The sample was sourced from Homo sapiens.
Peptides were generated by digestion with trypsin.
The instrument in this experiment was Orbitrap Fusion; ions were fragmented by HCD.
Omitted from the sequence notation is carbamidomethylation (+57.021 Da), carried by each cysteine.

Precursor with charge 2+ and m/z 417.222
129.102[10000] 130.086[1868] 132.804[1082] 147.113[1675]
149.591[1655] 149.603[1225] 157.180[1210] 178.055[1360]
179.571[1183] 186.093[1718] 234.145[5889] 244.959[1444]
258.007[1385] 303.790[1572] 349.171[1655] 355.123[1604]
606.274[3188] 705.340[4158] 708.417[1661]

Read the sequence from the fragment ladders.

The precursor's neutral mass is 832.429 Da, given m/z 417.222 and charge 2+.

With water plus a proton (19.018) as the starting point, the y ladder from the C-terminus reads:
y1 147.113: +128.095 = K
y2 234.145: +87.032 = S
y3 349.171: +115.026 = D
y5 606.274: +257.103 = possibly A + W, or C(+57.02) + P, or E + Q
y6 705.340: +99.066 = V
End of the y ladder to MH+: 128.10 = K

Reading, N- to C-terminus: KV<gap 257.103>DSK (unresolved stretches are given as masses).

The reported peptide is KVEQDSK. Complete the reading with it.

Gap 257.103 -> EQ (257.101)
Peptide mass: 832.429 Da (calculated).

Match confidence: 0.99
Assignments: y1+ (147.113) | y2+ (234.145) | y3+ (349.171) | y5+ (606.274) | y6+ (705.340) | y1-H2O+ (129.102) | y1-NH3+ (130.086)